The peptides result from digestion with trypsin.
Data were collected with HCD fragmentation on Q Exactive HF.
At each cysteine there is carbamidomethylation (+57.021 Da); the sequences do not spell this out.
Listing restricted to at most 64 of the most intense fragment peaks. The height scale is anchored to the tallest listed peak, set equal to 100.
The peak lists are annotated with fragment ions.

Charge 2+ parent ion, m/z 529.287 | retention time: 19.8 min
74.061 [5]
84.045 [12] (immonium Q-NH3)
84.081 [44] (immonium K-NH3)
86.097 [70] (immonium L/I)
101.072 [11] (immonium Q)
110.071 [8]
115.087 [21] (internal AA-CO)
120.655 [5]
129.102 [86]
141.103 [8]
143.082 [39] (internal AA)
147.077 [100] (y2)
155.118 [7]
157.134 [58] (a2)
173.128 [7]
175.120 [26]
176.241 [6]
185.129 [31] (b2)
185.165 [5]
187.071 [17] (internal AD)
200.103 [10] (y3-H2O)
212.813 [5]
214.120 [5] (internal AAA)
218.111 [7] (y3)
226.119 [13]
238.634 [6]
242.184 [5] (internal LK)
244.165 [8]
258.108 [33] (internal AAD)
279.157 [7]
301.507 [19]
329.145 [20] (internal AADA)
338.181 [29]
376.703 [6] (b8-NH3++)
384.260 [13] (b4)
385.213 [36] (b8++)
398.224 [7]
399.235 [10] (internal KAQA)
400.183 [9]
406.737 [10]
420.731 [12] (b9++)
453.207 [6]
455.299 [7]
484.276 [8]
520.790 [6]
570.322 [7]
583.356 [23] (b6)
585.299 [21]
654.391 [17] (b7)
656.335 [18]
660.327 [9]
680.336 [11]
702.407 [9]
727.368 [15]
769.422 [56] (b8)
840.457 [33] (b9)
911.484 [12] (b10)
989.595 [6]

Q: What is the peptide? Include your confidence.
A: ALKAQAADAAAG
Certainty: 99%
Also possible: none close

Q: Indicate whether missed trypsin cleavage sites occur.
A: missed=1; after K3.

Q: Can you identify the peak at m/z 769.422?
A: That's b8 at m/z 769.422, in other words the first 8 residues (ALKAQAAD), charge 1+.

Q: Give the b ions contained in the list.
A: b2, b4, b6, b7, b8, b9 and b10.